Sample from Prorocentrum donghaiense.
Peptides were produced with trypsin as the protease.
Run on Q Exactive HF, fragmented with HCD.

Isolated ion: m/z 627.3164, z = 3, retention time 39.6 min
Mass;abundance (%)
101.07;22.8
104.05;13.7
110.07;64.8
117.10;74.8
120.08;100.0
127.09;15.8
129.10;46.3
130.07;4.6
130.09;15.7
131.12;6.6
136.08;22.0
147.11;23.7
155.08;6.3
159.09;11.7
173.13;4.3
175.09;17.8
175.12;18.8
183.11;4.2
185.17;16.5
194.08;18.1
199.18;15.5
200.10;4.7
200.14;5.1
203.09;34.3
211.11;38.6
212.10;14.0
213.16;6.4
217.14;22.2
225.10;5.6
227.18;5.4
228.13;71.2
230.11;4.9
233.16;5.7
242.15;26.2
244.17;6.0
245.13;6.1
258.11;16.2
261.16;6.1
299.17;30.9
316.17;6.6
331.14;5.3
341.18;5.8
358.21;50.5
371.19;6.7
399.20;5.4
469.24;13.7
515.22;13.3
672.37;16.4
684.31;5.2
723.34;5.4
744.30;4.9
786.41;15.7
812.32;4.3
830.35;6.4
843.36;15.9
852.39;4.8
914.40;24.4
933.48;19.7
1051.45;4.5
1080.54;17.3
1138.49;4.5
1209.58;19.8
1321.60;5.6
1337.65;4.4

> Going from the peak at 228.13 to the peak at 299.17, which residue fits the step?
The residue mass of alanine (A) is 71.04, which matches the gap of 71.04.

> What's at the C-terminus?
Lysine, written K.

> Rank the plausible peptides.
VQAMIQEFFNGKEPNK (0.99)

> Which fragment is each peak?
101.07 -> immonium Q; 104.05 -> immonium M; 120.08 -> immonium F; 129.10 -> y1-H2O+; 130.09 -> y1-NH3+; 147.11 -> y1+; 175.09 -> internal-AM-CO; 200.10 -> internal-QA; 200.14 -> a2+; 203.09 -> internal-AM; 211.11 -> b2-NH3+; 212.10 -> internal-PN; 217.14 -> internal-MI-CO; 228.13 -> b2+; 230.11 -> internal-QE-CO; 242.15 -> internal-IQ; 245.13 -> internal-MI; 258.11 -> internal-QE; 261.16 -> y2+; 299.17 -> b3+; 316.17 -> internal-AMI; 331.14 -> internal-QAM; 341.18 -> y3-NH3+; 358.21 -> y3+; 371.19 -> internal-IQE; 469.24 -> y4-H2O+; 672.37 -> y6+; 786.41 -> y7+; 933.48 -> y8+; 1080.54 -> y9+; 1209.58 -> y10+; 1337.65 -> y11+

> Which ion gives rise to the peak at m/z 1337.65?
m/z 1337.65 corresponds to y11+, i.e. the last 11 residues (QEFFNGKEPNK), charge 1+.

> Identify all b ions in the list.
b2 and b3.

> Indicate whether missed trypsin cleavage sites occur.
1 skipped, after K12.